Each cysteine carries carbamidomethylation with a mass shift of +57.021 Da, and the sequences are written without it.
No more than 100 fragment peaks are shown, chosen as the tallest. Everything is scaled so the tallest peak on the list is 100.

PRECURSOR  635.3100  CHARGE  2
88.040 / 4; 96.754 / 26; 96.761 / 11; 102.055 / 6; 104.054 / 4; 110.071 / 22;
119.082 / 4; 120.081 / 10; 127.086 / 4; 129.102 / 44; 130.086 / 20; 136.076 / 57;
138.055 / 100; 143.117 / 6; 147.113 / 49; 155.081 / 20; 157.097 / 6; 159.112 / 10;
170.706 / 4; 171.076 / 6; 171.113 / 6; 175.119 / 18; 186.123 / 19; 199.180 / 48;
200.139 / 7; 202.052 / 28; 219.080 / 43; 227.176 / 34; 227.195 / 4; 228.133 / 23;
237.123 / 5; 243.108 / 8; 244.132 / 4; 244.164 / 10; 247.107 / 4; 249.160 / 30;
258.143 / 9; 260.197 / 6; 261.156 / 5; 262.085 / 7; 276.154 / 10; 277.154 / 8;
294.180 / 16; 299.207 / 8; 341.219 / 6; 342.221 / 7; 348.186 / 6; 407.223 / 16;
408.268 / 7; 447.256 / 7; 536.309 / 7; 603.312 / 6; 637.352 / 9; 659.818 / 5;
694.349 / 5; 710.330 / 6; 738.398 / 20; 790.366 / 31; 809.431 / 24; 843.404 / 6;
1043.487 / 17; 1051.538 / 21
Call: AM[Oxidation]NQATTFIEK
ID confidence: 99%
Formula: C54H88N14O19S
Calculated mass: 1268.6071 Da
Explained intensity: 31%
Bonds covered: 7 of 10
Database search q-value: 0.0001
Neutral mass: 1268.605 Da
Order not fixed by the main ion series: A1-M2, N3-Q4, F8-I9
What each peak is: imm(E) (102.055) | imm(M) (104.054) | imm(F) (120.081) | y1-H2O (129.102) | y1-NH3 (130.086) | y1 (147.113) | b2-CH4SO (155.081) | b2 (219.080) | y2-H2O (258.143) | y2 (276.154) | y4 (536.309) | parent-CH4SO++ (603.312) | y5 (637.352) | y6 (738.398) | y7 (809.431) | y9 (1051.538)

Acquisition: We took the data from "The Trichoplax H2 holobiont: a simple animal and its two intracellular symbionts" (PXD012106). In terms of species, the sample is from Trichoplax sp. H2. Digestion enzyme: trypsin. Instrument: Q Exactive, HCD.